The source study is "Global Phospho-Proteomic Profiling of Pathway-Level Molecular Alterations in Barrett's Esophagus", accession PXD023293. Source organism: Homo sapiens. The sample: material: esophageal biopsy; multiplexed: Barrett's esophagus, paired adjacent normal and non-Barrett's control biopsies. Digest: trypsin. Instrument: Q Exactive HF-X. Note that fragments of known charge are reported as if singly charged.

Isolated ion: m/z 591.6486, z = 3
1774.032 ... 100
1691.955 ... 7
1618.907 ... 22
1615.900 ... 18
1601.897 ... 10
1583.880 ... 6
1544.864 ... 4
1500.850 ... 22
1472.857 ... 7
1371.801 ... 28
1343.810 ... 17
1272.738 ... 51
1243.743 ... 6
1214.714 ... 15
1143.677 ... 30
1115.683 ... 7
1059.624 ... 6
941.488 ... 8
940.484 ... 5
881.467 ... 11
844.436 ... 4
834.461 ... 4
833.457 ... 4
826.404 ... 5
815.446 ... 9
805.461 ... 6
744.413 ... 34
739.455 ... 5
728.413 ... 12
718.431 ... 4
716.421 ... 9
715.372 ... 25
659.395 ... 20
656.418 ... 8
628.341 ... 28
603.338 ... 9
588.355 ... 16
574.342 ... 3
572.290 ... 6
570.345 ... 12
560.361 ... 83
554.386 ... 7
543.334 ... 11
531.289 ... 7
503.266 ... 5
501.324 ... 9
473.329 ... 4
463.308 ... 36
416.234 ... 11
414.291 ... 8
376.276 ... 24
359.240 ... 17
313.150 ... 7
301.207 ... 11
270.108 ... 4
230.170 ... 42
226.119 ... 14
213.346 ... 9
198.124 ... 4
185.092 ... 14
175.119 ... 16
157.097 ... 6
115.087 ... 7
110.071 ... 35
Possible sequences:
#1 (tmt)-AISSASSPQSPGDALR - very strong
Molecular formula: C71[13C]4H126N21[15N]O27
Monoisotopic mass: 1771.9267 Da
Precursor error: -1.6 ppm
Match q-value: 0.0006
Species: Homo sapiens
Neutral mass: 1771.924 Da
Stretches of unproven order: P8-Q9, G12-D13, A14-L15
Fragment assignments: 175.119 y1+, 359.240 y3+, 531.289 y5+, 628.341 y6+, 715.372 y7+, 940.484 y9+, 301.207 b1+, 414.291 b2+, 501.324 b3+, 588.355 b4+, 659.395 b5+, 833.457 b7+, 826.404 y8-NH3+, 570.345 b4-H2O+, 728.413 b6-H2O+, 815.446 b7-H2O+, 473.329 a3+, 560.361 a4+, 805.461 a7+, 270.108 internal-PGD, 313.150 internal-SPQ, 230.170 intact tag, 834.461 b7+ isotope